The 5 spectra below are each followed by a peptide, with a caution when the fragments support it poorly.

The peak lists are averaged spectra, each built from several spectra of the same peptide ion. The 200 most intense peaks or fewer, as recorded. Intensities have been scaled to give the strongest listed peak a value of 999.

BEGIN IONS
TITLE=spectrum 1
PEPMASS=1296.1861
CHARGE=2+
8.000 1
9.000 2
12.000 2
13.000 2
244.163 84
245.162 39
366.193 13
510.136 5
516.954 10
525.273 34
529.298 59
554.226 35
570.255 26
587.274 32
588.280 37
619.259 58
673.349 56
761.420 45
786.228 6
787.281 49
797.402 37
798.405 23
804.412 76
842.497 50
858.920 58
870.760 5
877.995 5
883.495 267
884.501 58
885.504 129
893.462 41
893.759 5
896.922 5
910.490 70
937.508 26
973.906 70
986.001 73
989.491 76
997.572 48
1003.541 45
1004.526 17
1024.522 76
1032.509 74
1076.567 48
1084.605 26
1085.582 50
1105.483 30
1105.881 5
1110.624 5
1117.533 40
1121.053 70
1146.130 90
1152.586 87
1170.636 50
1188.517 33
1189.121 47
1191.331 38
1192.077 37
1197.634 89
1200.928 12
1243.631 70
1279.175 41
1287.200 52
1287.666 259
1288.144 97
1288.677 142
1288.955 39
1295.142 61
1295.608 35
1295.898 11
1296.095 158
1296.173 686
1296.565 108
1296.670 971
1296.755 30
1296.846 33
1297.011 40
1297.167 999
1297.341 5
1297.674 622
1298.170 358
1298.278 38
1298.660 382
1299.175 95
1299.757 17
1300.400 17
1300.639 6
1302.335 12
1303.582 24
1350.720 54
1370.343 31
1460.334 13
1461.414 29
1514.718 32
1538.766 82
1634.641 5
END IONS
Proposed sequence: NSTGNLPILNQPVC[Carbamidomethyl]SIPLGSWVPK
P(correct): 90%
Order not shown by the fragments: N1-L6, P7-I8, P12-V13, C14-I16, P17-L18, G19-S20, W21-V22, P23-K24
Labelled peaks: 1296.67 p^2 13C, 1296.17 p^2, 883.50 y8, 1287.67 p-NH3^2, 1152.59 b11, 244.16 y2, 1024.52 b10, 910.49 b9, 1243.63 y11, 529.30 y4, 884.50 y8 13C, 673.35 y6, 893.46 b9-NH3, 797.40 b8, 587.27 b6, 570.26 b6-NH3, 798.41 b8 13C

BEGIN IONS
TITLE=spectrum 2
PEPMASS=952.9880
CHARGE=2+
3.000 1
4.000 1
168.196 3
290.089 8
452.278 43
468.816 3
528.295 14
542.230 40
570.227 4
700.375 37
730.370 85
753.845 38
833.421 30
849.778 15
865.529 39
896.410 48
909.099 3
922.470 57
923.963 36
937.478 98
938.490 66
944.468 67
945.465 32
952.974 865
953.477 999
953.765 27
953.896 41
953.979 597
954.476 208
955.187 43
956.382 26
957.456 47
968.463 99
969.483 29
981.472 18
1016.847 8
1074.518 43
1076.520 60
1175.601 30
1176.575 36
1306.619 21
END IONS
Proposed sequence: LTALEAMTHPYFQQVR
P(correct): 90%
Protein: Casein kinase II subunit alpha (ACK2, P28523)
Location: 308-323
Order not shown by the fragments: T2-L4, P10-R16
Labelled peaks: 953.48 p^2 13C, 952.97 p^2, 953.98 p^2 13C2, 954.48 p^2 13C3, 968.46 b9, 937.48 y7, 730.37 b7, 944.47 p-NH3^2, 938.49 y7 13C, 896.41 y15^2, 1074.52 y8, 753.85 y12^2, 1175.60 y9, 1306.62 y10, 528.30 b5

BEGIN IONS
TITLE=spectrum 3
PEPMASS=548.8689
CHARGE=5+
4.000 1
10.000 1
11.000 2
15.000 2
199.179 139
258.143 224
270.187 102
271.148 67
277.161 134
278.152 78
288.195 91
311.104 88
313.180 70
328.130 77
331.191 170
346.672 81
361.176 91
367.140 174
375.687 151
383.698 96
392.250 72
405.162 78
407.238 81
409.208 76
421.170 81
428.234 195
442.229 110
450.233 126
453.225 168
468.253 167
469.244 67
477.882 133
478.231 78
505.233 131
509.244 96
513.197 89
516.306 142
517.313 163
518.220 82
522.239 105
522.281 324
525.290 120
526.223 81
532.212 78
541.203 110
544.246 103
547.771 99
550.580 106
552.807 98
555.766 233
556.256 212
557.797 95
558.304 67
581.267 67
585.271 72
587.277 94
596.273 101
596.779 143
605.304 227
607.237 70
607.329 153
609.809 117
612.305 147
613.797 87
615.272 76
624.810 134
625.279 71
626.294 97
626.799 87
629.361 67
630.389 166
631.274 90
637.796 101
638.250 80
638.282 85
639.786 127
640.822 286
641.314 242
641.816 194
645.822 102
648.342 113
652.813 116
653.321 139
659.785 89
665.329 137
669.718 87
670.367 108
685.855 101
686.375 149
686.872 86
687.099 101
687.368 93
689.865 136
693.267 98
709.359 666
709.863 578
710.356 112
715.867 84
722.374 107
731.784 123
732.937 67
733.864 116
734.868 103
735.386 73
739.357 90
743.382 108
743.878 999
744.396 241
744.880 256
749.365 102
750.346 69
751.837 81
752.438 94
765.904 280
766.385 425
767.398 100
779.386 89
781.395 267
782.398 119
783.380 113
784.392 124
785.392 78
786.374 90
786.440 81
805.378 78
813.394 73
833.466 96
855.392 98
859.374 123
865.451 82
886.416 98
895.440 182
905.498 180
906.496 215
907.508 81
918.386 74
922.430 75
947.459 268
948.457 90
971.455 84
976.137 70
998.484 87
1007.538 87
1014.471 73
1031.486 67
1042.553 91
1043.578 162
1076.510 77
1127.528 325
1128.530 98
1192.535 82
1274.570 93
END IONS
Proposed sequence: PIHTFSTVEDFWGLYN[Deamidated]NIHHPSK
P(correct): 50%
Lower-ranked matches: PIHTFSTVEDFWGLYNN[Deamidated]IHHPSK [45%]
Positional isomers that this scan does not fully resolve.
Labelled peaks, taking the likeliest candidate: 766.39 b7-H2O, 1127.53 b10, 640.82 y11^2, 947.46 y8, 641.31 y11^2 13C, 555.77 y9^2, 605.30 y5, 641.82 y11^2 13C2, 331.19 y3, 468.25 y4, 612.31 y10^2, 665.33 b6-H2O, 450.23 y4-H2O, 784.39 b7, 733.86 y12^2, 442.23 b8^2, 637.80 b11^2, 767.40 b7-H2O 13C, 1128.53 b10 13C, 383.70 b7-H2O^2, 1274.57 b11, 948.46 y8 13C, 865.45 b8-H2O, 278.15 y7^3, 785.39 b7 13C, 313.18 y3-H2O, 750.35 b13-H2O^2

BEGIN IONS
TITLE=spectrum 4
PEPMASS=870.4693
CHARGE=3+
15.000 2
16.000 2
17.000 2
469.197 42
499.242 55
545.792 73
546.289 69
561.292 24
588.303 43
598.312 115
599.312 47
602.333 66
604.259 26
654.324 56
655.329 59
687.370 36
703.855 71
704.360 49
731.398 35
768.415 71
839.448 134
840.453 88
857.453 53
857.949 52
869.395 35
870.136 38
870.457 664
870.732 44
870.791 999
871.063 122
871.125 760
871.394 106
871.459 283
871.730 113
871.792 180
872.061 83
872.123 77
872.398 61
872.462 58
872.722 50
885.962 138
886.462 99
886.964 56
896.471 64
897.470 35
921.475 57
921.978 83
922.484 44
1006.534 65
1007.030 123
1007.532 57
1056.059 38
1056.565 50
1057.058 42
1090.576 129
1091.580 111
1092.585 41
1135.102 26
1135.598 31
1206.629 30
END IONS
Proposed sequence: PTAASAVGLAGPGAADVLPYVEADLKR
P(correct): 90%
Order not shown by the fragments: P1-A4, S5-A6, P12-V17, P19-V21, E22-R27
Labelled peaks: 870.79 p^3 13C, 871.13 p^3 13C2, 870.46 p^3, 871.46 p^3 13C3, 885.96 y17^2, 839.45 b10, 1090.58 y9, 1007.03 y20^2 13C, 598.31 b7, 1091.58 y9 13C, 886.46 y17^2 13C, 840.45 b10 13C, 921.98 y18^2 13C, 545.79 y9^2, 768.42 b9, 546.29 y9^2 13C, 602.33 y10^2, 1006.53 y20^2, 896.47 b11, 655.33 b8, 1007.53 y20^2 13C2, 921.48 y18^2, 886.96 y17^2 13C2, 499.24 b6, 857.45 y16^2, 857.95 y16^2 13C, 1056.57 y21^2 13C, 599.31 b7 13C, 922.48 y18^2 13C2, 1057.06 y21^2 13C2, 1092.59 y9 13C2, 1056.06 y21^2, 731.40 y6, 897.47 b11 13C, 1135.60 y23^2 13C, 1135.10 y23^2

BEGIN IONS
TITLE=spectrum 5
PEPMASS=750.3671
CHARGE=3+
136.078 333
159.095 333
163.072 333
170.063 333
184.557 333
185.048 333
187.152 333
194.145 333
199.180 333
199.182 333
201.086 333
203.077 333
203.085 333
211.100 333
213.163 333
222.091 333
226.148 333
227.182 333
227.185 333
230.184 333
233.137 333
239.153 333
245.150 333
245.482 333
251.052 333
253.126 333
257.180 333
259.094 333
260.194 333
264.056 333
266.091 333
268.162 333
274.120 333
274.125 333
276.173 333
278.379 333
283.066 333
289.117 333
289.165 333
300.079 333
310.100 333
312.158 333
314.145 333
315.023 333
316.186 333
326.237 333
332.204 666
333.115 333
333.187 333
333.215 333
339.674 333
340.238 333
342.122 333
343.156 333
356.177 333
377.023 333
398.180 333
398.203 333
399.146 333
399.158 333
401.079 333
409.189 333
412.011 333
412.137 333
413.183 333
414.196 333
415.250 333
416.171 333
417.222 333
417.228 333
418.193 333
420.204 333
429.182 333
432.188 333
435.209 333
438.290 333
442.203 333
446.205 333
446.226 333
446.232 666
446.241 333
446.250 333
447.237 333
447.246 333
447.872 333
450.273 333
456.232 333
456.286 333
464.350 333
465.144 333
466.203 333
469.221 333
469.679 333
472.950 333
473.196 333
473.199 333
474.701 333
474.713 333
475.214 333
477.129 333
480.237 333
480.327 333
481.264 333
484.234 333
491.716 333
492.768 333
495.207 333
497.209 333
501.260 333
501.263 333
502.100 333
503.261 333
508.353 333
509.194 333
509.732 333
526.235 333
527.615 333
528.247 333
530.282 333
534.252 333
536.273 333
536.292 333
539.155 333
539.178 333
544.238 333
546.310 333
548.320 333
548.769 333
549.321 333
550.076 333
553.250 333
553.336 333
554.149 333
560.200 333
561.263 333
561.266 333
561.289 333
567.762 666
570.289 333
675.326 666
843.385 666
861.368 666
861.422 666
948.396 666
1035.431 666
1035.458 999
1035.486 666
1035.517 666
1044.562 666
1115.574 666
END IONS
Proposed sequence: LLDNDKTIMAVSSWNDNGQK
P(correct): 99%
Order not shown by the fragments: D3-N4, D5-M9, G18-K20
Labelled peaks: 1035.46 y9, 332.20 y3, 446.23 y4, 567.76 y10^2, 675.33 y6, 843.39 y7-H2O, 861.37 y7, 948.40 y8, 1044.56 b9, 1115.57 b10, 199.18 a2, 227.18 b2, 343.16 LDN internal, 417.22 TIMA internal, 447.24 y4 13C, 456.23 b4, 466.20 y8-NH3^2, 473.20 DNDK internal, 474.71 y8^2, 475.21 y8^2 13C, 509.73 y9-NH3^2, 544.24 y5-NH3, 553.25 b5-H2O, 561.26 y5

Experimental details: Taxonomy: Zea mays. Method used for fragmentation: CID.